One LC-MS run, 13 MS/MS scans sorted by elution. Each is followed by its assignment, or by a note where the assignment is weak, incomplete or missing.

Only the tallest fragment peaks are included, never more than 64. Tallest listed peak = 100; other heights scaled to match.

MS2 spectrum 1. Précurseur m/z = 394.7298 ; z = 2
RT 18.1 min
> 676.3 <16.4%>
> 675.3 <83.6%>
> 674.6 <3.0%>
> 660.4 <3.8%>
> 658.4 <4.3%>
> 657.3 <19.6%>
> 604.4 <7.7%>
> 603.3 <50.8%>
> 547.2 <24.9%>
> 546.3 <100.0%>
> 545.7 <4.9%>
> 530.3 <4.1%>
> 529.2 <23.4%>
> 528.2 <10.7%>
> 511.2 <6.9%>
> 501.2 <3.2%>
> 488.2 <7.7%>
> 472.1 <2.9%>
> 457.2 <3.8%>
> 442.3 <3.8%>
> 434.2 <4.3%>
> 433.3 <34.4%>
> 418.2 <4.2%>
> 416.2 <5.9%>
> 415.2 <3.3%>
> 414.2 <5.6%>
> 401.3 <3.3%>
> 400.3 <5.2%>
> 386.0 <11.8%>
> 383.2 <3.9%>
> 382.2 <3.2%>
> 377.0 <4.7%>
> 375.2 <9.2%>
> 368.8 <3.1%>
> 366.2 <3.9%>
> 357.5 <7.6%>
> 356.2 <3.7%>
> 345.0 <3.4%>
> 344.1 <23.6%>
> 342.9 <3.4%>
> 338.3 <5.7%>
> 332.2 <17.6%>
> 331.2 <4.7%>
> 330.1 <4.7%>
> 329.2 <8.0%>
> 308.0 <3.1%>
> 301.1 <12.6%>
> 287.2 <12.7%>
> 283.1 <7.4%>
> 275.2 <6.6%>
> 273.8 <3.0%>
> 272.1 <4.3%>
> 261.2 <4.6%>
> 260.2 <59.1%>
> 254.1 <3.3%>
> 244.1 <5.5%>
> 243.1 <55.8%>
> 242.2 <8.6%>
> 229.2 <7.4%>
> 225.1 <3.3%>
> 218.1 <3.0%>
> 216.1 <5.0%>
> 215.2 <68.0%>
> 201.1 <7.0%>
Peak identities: 260.2 is y2, 375.2 is y3, 488.2 is y4, 603.3 is y5, 301.1 is b3, 414.2 is b4, 529.2 is b5, 242.2 is y2-H2O, 243.1 is y2-NH3, 283.1 is b3-H2O, 511.2 is b5-H2O, 530.3 is b5 iso1, 604.4 is y5 iso1
Sequences that fit: {"GKDIDLK": "probable"}

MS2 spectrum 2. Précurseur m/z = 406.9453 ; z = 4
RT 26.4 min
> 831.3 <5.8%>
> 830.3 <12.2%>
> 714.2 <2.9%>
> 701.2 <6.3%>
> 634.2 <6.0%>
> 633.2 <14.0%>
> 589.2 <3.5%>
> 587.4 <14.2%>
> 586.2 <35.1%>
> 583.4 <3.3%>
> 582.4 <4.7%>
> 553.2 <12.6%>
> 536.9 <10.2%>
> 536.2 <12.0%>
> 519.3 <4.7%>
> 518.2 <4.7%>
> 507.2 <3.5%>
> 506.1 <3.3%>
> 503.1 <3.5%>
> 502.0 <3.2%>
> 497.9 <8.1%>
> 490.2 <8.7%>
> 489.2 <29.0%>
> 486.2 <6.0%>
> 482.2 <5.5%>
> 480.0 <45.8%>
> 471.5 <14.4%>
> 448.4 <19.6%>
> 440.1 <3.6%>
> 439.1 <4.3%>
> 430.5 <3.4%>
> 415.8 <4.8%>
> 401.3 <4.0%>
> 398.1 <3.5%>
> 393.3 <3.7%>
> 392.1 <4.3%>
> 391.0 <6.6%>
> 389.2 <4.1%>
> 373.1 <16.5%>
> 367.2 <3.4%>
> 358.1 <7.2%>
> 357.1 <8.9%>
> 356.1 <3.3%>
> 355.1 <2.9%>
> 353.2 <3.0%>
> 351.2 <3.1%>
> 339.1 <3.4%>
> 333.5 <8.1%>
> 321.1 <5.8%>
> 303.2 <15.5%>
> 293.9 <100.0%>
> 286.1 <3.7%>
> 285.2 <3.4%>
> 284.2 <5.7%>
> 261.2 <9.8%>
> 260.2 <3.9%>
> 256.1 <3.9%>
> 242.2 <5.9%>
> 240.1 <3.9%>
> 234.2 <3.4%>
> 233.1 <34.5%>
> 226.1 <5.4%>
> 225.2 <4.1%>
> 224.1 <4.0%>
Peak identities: no assignments
Sequences that fit: none found

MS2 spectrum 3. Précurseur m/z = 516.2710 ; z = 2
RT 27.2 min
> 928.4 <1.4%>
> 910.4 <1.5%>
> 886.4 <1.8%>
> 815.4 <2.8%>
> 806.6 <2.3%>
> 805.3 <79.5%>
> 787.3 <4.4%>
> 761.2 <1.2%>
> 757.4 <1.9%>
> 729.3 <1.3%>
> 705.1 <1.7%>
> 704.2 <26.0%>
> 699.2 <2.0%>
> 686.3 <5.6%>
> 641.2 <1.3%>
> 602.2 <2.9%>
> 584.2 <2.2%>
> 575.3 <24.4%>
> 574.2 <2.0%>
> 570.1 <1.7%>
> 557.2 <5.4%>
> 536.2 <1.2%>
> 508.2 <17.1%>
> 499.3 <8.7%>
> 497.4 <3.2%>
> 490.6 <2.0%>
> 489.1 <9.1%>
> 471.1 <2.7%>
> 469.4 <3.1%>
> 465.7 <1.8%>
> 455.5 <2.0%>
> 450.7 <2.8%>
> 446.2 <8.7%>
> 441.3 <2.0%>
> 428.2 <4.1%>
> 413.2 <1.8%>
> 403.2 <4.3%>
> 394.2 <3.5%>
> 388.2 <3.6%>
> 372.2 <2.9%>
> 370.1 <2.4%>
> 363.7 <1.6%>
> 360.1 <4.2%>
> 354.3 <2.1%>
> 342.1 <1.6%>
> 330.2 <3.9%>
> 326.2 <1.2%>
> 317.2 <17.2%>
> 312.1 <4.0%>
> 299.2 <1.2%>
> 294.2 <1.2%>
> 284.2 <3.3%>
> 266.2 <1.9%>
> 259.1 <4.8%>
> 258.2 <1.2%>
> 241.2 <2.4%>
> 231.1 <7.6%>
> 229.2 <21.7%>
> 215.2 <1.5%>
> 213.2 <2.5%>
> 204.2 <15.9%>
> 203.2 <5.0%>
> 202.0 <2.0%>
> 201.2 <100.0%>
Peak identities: no assignments
Sequences that fit: no reliable match

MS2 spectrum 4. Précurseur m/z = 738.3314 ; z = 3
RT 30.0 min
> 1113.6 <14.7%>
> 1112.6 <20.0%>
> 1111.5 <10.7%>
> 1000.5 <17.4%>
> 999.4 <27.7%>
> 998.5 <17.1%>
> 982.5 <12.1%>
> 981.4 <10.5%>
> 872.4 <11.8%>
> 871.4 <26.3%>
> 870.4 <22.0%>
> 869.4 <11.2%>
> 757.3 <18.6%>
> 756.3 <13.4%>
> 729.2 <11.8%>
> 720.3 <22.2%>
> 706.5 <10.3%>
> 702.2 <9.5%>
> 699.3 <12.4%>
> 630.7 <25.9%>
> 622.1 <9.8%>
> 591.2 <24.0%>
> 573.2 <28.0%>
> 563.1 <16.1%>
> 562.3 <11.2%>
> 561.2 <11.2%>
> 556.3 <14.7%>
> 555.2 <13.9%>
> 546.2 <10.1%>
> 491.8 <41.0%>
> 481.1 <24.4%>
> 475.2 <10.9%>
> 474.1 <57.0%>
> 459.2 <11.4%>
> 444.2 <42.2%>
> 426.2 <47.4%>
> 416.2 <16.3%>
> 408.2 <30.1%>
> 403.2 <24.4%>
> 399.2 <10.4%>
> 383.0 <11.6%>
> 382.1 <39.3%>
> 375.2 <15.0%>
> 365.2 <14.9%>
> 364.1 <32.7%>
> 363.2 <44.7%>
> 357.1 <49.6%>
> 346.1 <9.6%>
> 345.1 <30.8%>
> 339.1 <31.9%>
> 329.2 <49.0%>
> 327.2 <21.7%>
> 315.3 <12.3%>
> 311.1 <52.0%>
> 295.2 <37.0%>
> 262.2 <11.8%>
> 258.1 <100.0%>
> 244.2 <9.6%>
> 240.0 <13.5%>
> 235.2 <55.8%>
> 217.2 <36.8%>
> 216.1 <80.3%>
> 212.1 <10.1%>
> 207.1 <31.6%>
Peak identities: no assignments
Sequences that fit: not identified

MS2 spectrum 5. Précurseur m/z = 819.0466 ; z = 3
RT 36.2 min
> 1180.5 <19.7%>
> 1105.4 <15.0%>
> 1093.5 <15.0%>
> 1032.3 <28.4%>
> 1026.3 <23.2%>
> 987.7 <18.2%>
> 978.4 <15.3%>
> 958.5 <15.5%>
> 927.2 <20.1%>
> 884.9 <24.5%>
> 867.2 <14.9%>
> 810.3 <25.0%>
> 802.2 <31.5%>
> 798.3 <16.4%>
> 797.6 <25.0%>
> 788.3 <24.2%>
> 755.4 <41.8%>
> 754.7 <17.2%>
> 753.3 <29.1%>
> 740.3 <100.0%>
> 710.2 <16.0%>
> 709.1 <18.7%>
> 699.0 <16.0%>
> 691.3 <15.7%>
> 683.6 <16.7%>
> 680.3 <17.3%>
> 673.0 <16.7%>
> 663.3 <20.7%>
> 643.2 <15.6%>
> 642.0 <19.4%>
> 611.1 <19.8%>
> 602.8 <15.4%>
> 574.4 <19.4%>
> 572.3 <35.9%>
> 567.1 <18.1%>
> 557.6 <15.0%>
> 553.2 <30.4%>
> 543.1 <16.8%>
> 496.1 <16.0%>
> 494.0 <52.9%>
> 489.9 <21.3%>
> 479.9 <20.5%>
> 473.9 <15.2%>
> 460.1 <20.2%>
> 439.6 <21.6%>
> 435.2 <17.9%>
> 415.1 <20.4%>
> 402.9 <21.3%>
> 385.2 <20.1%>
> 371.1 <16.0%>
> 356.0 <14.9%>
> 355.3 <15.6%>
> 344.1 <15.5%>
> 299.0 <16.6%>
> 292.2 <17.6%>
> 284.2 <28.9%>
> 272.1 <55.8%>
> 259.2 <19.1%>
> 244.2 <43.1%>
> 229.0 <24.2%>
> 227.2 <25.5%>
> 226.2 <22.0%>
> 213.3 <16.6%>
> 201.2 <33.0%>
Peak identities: no assignments
Sequences that fit: unidentified

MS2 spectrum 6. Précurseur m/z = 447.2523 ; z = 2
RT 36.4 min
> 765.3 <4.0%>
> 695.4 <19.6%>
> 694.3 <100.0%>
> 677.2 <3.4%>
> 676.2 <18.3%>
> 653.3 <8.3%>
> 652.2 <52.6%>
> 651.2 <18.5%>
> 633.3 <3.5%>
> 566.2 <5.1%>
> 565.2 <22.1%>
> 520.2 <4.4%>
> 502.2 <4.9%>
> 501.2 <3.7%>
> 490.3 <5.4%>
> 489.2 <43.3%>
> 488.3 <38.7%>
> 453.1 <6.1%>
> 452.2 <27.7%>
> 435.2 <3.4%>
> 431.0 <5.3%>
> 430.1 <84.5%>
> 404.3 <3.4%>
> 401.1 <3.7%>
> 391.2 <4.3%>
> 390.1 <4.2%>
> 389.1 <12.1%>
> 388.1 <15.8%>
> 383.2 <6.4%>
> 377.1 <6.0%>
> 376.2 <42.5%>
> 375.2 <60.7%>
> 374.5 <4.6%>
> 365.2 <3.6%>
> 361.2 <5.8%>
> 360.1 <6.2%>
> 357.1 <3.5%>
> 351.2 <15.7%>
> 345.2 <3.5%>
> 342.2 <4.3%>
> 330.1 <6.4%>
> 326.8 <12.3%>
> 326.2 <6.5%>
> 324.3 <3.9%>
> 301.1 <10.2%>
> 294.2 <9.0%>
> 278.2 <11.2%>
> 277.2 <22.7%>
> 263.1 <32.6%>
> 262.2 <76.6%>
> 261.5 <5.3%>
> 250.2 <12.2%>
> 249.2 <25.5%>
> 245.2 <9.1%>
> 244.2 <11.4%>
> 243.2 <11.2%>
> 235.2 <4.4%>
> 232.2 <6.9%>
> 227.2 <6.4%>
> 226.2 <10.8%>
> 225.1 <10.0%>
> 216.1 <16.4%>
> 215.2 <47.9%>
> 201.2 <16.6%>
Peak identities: 262.2 is y2, 375.2 is y3, 488.3 is y4, 651.2 is y5, 243.2 is b2, 357.1 is y3-H2O, 633.3 is y5-H2O, 225.1 is b2-H2O, 388.1 is b3-H2O, 215.2 is a2
Sequences that fit: {"ELYLIDK": "probable"}

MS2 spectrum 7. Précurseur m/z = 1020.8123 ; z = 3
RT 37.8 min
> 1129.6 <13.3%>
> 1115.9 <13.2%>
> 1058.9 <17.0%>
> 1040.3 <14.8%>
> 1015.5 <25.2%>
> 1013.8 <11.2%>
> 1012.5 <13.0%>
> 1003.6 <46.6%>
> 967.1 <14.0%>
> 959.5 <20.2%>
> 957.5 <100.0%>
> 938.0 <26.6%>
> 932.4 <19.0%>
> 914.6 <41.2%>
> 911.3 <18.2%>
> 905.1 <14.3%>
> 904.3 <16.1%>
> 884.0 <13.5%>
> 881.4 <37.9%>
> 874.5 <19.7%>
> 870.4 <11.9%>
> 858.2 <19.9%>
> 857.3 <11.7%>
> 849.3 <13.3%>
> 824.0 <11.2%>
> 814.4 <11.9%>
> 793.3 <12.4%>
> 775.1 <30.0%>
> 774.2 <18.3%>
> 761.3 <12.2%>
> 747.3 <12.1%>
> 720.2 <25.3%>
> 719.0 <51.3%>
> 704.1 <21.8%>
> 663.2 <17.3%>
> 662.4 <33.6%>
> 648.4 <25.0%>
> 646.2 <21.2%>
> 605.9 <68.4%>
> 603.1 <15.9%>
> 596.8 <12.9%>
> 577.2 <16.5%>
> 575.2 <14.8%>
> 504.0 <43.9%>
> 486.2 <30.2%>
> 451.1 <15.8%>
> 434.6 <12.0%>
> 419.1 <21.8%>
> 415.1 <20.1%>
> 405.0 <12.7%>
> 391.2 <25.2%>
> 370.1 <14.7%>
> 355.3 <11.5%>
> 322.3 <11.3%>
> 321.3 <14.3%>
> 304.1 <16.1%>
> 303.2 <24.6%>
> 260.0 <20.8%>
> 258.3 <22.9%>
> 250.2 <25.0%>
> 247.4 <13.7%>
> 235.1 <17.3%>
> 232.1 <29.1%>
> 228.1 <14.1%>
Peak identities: 250.2 is y3, 321.3 is y4, 451.1 is b4, 774.2 is b7, 911.3 is b8, 1040.3 is b9, 577.2 is b10++, 605.9 is b11++, 662.4 is b12++, 719.0 is b13++, 881.4 is b23+++, 232.1 is y3-H2O, 303.2 is y4-H2O
Sequences that fit: {"ASYEGEHHELGILFVKDDREDEAVASGS": "probable"}

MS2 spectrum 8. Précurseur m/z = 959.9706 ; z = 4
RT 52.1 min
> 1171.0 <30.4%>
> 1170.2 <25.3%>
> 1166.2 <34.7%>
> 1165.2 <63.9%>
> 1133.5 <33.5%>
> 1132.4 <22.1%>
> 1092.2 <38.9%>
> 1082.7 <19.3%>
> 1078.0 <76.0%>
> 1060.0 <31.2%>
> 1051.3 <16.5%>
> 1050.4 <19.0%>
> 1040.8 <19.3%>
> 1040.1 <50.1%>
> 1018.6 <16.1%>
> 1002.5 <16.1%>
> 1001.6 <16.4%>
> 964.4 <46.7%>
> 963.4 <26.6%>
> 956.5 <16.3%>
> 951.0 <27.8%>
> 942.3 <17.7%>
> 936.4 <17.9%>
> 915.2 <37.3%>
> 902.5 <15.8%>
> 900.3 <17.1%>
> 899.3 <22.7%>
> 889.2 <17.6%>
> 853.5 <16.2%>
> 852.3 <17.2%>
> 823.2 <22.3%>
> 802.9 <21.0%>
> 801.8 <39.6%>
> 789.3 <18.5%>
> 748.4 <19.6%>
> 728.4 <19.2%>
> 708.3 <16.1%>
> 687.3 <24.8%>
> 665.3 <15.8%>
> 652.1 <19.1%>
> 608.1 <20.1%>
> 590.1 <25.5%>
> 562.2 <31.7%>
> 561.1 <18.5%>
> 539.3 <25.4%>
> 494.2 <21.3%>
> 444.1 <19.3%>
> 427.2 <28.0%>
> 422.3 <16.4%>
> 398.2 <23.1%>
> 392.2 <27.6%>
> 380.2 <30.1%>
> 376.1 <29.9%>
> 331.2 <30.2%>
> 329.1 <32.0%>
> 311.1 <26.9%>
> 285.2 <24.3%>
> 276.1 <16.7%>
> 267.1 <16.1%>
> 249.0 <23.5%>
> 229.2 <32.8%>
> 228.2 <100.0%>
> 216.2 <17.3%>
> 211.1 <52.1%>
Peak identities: 422.3 is y3, 276.1 is y4++, 665.3 is y5, 963.4 is y8, 1133.5 is y10, 801.8 is y14++, 1165.2 is y20++, 1001.6 is y25+++, 1040.1 is y26+++, 228.2 is b2, 329.1 is b3, 444.1 is b4, 311.1 is b3-H2O, 427.2 is b4-NH3, 590.1 is b5-NH3
Sequences that fit: {"LNTDYIDLFYIHFPDEHTPKDEAVNALNEM[+15.9949]KK": "confident"}

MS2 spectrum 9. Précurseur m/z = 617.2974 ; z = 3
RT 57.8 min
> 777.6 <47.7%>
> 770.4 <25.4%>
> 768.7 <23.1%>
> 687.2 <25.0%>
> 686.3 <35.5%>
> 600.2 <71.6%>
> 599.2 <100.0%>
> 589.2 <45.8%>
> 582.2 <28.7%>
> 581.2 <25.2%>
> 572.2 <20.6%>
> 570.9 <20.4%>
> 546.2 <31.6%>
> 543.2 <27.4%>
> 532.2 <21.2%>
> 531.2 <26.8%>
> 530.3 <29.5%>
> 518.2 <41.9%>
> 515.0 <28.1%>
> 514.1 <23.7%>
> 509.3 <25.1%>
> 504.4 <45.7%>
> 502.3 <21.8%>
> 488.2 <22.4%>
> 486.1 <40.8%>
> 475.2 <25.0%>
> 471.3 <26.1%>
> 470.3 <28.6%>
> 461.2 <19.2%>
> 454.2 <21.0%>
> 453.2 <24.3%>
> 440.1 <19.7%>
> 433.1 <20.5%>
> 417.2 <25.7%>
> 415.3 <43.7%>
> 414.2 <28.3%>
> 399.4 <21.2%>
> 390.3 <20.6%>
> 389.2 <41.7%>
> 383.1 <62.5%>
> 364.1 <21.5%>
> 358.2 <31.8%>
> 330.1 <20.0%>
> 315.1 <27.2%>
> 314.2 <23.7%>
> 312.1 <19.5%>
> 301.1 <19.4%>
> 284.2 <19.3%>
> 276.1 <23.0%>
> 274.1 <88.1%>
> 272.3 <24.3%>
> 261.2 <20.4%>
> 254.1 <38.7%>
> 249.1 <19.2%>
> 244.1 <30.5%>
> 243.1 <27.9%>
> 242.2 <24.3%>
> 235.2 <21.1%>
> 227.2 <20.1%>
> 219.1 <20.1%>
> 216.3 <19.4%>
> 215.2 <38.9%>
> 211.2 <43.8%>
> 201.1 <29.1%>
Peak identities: no assignments
Sequences that fit: no confident match

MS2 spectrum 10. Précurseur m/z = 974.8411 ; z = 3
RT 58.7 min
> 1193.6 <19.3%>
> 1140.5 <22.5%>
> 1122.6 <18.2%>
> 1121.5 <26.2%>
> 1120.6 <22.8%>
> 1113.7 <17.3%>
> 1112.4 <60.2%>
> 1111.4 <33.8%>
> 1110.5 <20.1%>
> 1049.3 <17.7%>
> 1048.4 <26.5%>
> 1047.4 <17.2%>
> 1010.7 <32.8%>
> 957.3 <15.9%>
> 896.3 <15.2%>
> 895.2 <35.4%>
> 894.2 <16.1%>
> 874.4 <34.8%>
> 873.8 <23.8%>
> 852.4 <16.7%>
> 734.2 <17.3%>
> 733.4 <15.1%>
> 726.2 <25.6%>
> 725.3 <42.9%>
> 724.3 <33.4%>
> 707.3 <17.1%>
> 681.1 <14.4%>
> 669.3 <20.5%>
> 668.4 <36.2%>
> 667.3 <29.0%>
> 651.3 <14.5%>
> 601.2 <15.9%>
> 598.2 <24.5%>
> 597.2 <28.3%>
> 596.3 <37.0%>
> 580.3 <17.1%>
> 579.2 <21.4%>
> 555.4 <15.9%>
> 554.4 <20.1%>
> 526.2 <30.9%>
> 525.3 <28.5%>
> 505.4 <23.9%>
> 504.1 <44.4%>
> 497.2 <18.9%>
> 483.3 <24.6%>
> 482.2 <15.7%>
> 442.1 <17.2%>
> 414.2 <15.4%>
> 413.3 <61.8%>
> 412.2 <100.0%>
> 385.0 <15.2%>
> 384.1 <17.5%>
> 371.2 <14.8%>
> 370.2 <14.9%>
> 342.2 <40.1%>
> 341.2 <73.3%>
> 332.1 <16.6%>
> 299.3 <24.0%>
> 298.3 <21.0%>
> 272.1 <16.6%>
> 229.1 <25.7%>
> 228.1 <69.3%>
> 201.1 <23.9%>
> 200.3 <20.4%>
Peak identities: no assignments
Sequences that fit: not identified

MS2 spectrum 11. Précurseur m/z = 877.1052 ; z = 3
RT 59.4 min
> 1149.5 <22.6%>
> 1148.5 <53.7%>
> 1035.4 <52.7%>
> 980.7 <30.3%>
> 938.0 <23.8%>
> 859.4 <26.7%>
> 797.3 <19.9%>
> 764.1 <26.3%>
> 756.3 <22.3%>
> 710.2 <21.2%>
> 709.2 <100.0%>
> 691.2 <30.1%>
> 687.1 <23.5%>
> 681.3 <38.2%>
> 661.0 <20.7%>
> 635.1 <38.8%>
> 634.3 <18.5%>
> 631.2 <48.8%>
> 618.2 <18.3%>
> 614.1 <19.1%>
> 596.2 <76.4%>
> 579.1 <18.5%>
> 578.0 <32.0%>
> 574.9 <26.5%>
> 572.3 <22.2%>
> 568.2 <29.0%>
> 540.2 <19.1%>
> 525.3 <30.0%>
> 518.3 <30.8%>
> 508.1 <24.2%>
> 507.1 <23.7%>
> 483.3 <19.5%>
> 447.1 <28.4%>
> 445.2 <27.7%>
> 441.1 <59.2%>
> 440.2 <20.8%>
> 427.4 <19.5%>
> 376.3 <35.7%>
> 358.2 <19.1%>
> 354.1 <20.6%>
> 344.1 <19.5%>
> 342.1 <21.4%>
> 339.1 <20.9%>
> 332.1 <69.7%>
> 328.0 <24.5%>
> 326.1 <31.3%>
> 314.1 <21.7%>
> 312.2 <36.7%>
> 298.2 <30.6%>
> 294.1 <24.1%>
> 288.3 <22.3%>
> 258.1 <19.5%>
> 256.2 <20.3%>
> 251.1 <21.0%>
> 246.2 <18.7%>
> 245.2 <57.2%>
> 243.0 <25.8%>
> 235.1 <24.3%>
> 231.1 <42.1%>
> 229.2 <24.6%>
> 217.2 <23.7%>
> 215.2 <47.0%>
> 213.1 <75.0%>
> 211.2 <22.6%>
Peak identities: no assignments
Sequences that fit: unknown

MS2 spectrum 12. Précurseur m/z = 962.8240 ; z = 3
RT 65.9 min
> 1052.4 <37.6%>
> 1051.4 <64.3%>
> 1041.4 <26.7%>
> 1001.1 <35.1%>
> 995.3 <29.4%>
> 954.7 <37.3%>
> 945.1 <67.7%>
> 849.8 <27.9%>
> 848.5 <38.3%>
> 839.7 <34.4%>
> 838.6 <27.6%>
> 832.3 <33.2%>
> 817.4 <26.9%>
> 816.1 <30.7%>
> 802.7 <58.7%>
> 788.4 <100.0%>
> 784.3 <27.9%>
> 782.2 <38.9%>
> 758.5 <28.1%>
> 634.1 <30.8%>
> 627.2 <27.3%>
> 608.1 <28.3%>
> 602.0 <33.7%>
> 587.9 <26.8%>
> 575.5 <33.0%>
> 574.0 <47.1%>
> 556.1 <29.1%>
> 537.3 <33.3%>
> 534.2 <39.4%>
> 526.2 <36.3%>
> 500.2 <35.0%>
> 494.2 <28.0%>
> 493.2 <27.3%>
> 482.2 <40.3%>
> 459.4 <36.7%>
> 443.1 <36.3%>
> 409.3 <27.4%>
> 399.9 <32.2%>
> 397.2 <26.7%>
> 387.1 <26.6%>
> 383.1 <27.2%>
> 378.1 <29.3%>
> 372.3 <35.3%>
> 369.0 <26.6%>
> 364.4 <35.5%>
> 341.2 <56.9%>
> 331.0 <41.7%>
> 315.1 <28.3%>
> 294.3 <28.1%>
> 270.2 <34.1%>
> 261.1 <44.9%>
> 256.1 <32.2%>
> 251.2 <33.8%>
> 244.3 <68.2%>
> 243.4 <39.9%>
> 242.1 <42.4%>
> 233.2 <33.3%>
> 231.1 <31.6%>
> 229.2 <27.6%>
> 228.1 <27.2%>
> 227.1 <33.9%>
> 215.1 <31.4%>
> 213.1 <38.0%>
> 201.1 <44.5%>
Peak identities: no assignments
Sequences that fit: none found

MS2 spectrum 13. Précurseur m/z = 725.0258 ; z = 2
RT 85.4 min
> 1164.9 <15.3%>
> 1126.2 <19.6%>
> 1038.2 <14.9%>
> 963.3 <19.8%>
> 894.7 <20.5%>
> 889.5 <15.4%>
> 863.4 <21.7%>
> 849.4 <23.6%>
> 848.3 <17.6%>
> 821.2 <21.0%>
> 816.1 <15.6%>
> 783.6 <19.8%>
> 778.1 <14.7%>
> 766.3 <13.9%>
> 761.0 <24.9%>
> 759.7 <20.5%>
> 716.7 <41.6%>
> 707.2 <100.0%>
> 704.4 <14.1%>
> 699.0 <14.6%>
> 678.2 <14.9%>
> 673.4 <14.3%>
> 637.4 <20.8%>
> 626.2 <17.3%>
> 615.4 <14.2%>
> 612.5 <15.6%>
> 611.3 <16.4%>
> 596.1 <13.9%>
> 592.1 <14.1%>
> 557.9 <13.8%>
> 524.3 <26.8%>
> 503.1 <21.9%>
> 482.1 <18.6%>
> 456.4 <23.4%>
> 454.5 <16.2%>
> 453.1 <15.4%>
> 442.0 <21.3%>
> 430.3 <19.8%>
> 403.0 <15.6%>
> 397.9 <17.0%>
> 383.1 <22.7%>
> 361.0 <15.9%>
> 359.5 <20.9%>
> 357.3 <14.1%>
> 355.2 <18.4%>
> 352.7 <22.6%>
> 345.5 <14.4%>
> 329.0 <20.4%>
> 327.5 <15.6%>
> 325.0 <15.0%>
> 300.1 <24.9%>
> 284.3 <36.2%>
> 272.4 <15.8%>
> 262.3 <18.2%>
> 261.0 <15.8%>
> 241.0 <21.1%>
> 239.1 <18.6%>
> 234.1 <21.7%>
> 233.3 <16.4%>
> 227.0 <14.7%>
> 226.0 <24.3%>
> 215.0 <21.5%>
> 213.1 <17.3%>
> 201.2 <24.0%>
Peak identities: no assignments
Sequences that fit: no peptide assigned

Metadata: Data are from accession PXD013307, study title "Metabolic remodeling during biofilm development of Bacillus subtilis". The sample was taken from Bacillus subtilis subsp. subtilis NCIB 3610 = ATCC 6051 = DSM 10. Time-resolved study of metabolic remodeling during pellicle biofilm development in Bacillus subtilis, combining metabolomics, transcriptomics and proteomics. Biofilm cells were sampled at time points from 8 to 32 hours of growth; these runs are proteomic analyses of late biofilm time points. Experimental condition: strain: NCIB 3610; material: pellicle biofilm cells; time: 32 h. Proteolysis: trypsin. The fragments were produced by HCD. Fragment tolerance: 0.5 m/z.